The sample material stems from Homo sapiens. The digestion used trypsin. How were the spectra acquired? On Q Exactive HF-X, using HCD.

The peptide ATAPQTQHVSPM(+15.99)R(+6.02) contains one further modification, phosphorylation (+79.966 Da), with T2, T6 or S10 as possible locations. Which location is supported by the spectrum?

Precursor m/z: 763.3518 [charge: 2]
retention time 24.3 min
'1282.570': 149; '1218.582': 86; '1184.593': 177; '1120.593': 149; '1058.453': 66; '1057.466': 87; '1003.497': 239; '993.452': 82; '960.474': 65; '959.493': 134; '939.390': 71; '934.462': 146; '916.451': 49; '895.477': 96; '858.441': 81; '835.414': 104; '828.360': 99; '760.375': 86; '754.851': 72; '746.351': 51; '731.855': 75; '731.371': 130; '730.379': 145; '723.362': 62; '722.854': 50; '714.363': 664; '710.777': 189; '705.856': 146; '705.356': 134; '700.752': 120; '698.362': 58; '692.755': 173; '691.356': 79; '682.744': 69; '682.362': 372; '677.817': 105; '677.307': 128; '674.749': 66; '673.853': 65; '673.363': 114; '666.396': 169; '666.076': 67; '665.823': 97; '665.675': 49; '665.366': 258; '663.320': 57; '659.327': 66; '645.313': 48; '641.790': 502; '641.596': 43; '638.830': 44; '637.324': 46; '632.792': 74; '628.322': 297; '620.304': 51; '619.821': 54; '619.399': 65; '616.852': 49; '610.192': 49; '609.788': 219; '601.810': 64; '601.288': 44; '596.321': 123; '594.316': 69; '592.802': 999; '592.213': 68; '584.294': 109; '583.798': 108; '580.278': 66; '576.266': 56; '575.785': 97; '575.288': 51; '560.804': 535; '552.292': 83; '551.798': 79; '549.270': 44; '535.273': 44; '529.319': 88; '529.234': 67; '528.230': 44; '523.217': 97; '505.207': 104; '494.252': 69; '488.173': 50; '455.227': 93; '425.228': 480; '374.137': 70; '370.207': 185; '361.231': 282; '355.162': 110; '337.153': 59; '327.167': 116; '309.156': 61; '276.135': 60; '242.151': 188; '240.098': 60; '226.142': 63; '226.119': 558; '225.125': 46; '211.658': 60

The modification lies on S10, hence ATAPQTQHVS(+79.97)PM(+15.99)R(+6.02). ion(s): y6 at 828.360, b8 at 835.414 and b9 at 934.462 | fits: S10 | does not fit: T6. Localization to S10 is in line with y10(2+) at 641.790, b9 at 934.462 and y10 at 1282.570; localization to T2 is not.

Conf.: very strong, 99%
Fragment ions:
  425.228 y3
  828.360 y6
  1057.466 y8
  529.234 y8(2+)
  1282.570 y10
  641.790 y10(2+)
  677.307 y11(2+)
  835.414 b8
  934.462 b9
  361.231 y3-CH4SO
  494.252 y4-H3PO4
  528.230 y4-CH4SO
  730.379 y6-H3PO4
  858.441 y7-H3PO4
  939.390 y7-NH3
  959.493 y8-H3PO4
  1184.593 y10-H3PO4
  1218.582 y10-CH4SO
  592.802 y10-H3PO4(2+)
  609.788 y10-CH4SO(2+)
  632.792 y10-H2O(2+)
  628.322 y11-H3PO4(2+)
  645.313 y11-CH4SO(2+)
  226.119 b3-H2O
  916.451 b9-H2O
  1003.497 b10-H3PO4
  714.363 prec-H3PO4(2+)
  754.851 prec-NH3(2+)
  309.156 int PQT-H2O
  327.167 int PQT
  455.227 int PQTQ
  691.356 int PQTQHV